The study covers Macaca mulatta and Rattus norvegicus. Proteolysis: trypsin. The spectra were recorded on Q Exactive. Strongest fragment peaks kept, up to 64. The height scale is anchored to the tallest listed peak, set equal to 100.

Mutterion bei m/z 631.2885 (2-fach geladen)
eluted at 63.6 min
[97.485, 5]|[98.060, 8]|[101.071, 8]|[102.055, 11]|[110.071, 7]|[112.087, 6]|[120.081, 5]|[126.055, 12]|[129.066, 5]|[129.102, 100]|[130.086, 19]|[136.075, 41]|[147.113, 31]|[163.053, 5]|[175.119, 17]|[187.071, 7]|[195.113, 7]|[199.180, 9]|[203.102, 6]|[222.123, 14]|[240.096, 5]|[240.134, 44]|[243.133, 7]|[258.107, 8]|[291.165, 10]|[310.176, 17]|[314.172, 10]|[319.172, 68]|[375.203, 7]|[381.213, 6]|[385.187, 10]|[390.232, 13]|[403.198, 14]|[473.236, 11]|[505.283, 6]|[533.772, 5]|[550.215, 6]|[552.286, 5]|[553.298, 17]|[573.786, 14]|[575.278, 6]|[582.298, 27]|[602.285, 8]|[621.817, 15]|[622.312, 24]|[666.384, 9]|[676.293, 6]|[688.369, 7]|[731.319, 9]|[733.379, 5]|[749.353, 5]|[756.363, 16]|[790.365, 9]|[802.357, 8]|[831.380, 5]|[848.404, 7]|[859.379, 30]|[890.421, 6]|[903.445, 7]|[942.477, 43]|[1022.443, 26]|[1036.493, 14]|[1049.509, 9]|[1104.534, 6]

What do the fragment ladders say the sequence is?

With m/z 631.2885 and charge 2+, the precursor has a neutral mass of 1260.562 Da.

y ladder, read from the C-terminal end, beginning with water plus a proton (19.018):
y1 147.113: +128.095 = K
y2 310.176: +163.063 = Y
y3 473.236: +163.060 = Y
y4 602.285: +129.049 = E
y5 731.319: +129.034 = E
y6 802.357: +71.038 = A
y7 859.379: +57.022 = G
y8 1022.443: +163.064 = Y
How far from the last y ion to MH+? 239.13 = an unassigned stretch

Take a proton (1.007) as the start and read the b series from the N-terminus:
b(n) 240.134: +239.127 = an unassigned stretch
b(n) 403.198: +163.064 = Y

These singly charged ions give only part of the sequence: [239.127]YGAEEYYK.

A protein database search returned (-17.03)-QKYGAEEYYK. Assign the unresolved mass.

239.127 = (-17.03)-QK (calculated 239.127)
Its calculated mass is 1260.566 Da, and the precursor gives 1260.562.

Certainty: almost certain, 99%
Annotation: 147.113 (y1), 310.176 (y2), 473.236 (y3), 602.285 (y4), 731.319 (y5), 802.357 (y6), 859.379 (y7), 1022.443 (y8), 240.134 (b2), 403.198 (b3), 129.102 (y1-H2O), 130.086 (y1-NH3), 222.123 (b2-H2O), 385.187 (b3-H2O), 375.203 (a3), 240.096 (internal-GAE-H2O), 258.107 (internal-GAE), 101.071 (imm. Q), 102.055 (imm. E), 136.075 (imm. Y)